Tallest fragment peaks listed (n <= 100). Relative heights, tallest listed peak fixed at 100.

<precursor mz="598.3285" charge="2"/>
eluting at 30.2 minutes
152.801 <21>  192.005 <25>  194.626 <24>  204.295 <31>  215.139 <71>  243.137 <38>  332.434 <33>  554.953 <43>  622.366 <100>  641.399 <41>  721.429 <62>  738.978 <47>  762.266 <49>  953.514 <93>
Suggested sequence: LETMVGVYRK (confidence 0.90)
Precursor error: -0.5 ppm; Share of listed intensity explained: 54%; Bond coverage: 3 of 9; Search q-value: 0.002; Neutral mass: 1194.642 Da; Residues whose order the peaks leave open: L1-E2, T3-M4, G6-K10
Matched peaks:
* 215.14 = a2
* 243.14 = b2
* 622.37 = y5
* 721.43 = y6
* 953.51 = y8

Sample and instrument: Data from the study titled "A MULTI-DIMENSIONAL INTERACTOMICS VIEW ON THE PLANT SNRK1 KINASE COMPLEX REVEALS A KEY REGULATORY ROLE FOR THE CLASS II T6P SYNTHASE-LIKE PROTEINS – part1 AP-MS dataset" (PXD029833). Sample organism: Arabidopsis thaliana. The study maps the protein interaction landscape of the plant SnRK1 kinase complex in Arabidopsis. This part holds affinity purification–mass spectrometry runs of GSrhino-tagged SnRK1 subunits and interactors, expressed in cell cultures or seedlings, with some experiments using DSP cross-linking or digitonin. enzyme=trypsin.